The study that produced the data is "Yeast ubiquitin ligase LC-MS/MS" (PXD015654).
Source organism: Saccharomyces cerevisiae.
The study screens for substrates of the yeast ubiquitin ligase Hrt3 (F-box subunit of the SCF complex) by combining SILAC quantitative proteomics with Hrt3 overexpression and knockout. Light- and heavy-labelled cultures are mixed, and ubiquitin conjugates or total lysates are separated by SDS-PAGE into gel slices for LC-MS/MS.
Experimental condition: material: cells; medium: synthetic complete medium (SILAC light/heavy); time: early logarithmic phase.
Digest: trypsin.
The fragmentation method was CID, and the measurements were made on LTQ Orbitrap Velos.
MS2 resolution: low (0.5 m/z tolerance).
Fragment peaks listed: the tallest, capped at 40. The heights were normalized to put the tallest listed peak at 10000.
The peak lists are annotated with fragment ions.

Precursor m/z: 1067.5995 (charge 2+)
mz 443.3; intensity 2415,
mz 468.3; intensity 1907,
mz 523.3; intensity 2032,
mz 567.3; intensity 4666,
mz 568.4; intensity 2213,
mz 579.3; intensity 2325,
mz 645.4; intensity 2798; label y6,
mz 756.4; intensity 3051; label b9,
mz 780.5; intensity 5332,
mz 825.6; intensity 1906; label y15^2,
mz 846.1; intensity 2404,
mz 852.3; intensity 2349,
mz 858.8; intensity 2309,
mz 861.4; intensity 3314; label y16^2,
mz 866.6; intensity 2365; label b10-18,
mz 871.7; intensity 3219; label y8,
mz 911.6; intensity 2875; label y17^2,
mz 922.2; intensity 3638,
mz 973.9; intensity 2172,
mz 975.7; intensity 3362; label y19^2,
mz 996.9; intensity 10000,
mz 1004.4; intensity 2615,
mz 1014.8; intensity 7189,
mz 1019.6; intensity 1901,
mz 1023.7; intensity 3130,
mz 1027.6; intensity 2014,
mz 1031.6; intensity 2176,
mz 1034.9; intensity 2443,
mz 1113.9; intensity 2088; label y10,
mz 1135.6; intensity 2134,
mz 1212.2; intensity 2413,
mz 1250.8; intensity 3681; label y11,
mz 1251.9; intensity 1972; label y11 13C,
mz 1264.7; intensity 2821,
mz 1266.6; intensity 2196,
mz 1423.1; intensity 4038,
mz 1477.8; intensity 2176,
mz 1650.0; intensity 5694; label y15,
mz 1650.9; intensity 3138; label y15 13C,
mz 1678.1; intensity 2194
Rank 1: IAGATAPSSQHEILIASNLIK (prob. 99%)
Modified residues: none
Molecular formula: C94H160N26O30
Theoretical neutral mass: 2133.1794 Da
Precursor error: +2.4 ppm
Intensity explained: 32%
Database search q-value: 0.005
Order not fixed by the main ion series: I1-A2, G3-A4, P7-S9, E12-I13, A16-K21